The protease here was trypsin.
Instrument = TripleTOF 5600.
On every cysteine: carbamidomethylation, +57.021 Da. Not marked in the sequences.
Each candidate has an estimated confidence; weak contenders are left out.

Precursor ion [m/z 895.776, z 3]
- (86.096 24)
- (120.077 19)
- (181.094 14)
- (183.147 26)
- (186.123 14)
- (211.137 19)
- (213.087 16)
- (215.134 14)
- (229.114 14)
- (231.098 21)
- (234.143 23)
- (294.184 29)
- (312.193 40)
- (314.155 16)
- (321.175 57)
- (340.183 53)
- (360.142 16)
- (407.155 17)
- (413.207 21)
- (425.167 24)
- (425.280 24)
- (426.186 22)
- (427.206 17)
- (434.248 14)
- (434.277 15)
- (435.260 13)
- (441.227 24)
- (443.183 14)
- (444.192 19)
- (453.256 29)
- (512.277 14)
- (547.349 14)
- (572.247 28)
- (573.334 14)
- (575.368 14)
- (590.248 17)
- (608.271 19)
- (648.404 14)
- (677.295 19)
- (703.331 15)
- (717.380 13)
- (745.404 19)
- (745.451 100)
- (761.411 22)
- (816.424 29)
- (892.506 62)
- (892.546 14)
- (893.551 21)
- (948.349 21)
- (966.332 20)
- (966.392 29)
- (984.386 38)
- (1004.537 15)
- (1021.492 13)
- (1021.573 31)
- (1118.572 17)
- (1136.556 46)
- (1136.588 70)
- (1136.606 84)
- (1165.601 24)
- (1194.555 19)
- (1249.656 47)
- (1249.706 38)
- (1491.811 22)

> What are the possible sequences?
#1 ETETFSDSSPIEIIDEFPTLISSK | almost certain, 99%

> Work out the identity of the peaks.
745.45 -> y7; 1136.59 -> y10; 892.51 -> y8; 321.18 -> y3; 1249.66 -> y11; 312.19 -> PTL internal; 984.39 -> b9; 1021.57 -> y9; 966.39 -> b9-H2O; 294.18 -> PTL-H2O internal; 86.10 -> immonium L/I; 425.28 -> PTLI internal; 234.14 -> y2; 1491.81 -> y13; 231.10 -> b2; 608.27 -> b5; 677.30 -> b6-H2O; 590.25 -> b5-H2O; 1118.57 -> y10-H2O; 213.09 -> b2-H2O; 360.14 -> b3; 1004.54 -> y9-NH3; 547.35 -> y5; 443.18 -> b4-H2O; 648.40 -> y6

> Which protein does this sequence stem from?
Reticulon-4 (RTN4, Q9NQC3), residues 855 to 878.

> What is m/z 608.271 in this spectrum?
m/z: 608.271 | Ion: b5 | Description: the first 5 residues (ETETF), charge 1+

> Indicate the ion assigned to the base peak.
m/z: 745.451 | Ion: y7 | Description: the last 7 residues (PTLISSK), charge 1+

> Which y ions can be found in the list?
y2, y3, y5, y6, y7, y8, y9, y10, y11 and y13.